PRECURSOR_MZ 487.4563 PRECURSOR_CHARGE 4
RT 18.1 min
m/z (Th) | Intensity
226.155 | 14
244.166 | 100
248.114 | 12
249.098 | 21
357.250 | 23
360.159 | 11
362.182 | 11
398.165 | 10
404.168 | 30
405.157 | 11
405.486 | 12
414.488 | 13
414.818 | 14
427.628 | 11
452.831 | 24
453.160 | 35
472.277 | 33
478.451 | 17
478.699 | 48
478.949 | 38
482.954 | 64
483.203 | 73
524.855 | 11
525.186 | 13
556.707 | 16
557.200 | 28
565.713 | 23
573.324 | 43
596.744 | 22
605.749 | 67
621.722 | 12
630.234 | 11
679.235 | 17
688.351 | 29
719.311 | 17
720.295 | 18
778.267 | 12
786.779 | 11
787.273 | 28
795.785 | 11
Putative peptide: QHLENDPGSNEDTDIPK and a calcium ion in place of two protons (+37.947 Da), position not fixed by the fragments - 40%
Precursor neutral mass: 1945.796 Da
Peak annotations:
y2 244.166
y3 357.250
y4 472.277
y5 573.324
y6 688.351
b10²⁺ 565.713
b11²⁺ 630.234
b14²⁺ 795.785
y2-H2O 226.155
b2-H2O 248.114
b2-NH3 249.098
b3-NH3 362.182
b10-H2O²⁺ 556.707
b10-NH3²⁺ 557.200
b11-NH3²⁺ 621.722
b12-NH3²⁺ 679.235
b14-H2O²⁺ 786.779
b14-NH3²⁺ 787.273
precursor-H2O⁴⁺ 482.954
precursor-NH3⁴⁺ 483.203

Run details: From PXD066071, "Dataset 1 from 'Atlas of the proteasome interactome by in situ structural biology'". The sample originates from Homo sapiens. Sample details: treatment: in situ SDA crosslinking with UV; fraction: SEC fraction 9. The peptides come from proteins digested with trypsin. The instrument in this experiment was Orbitrap Eclipse.